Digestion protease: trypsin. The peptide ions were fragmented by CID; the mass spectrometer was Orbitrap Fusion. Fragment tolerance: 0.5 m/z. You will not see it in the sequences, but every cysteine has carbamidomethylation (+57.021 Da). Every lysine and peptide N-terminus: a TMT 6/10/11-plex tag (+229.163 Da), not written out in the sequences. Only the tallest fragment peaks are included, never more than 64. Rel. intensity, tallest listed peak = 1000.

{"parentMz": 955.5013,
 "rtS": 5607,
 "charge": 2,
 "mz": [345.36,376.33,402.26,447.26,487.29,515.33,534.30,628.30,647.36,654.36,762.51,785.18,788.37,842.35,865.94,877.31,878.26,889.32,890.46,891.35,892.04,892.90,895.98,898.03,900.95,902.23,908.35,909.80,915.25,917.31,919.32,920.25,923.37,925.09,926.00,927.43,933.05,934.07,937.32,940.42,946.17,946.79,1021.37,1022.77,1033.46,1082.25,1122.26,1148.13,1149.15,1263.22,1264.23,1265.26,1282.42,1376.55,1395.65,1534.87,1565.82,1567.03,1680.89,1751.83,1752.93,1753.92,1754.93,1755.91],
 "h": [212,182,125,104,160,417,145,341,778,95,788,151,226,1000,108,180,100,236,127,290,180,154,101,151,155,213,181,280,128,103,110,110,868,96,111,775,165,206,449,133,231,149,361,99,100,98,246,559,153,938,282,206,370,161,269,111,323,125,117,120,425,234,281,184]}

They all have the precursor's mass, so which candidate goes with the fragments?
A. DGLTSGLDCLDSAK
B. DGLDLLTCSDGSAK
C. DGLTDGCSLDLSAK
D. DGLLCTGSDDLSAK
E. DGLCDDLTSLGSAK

Pick D, DGLLCTGSDDLSAK. Matches (b and y ions) = 13 for A, 10 for B, 16 for C, 23 for D and 11 for E.

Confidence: 0.99
Fragment ions:
  376.33 y1
  402.26 b2
  447.26 y2
  487.29 a3
  515.33 b3
  534.30 y3
  628.30 b4
  647.36 y4
  762.51 y5
  788.37 b5
  877.31 y6
  878.26 y6 M+1
  889.32 b6
  890.46 b6 M+1
  1021.37 y8
  1033.46 b8
  1122.26 y9
  1263.22 b10
  1264.23 b10 M+1
  1282.42 y10
  1376.55 b11
  1395.65 y11
  1565.82 y13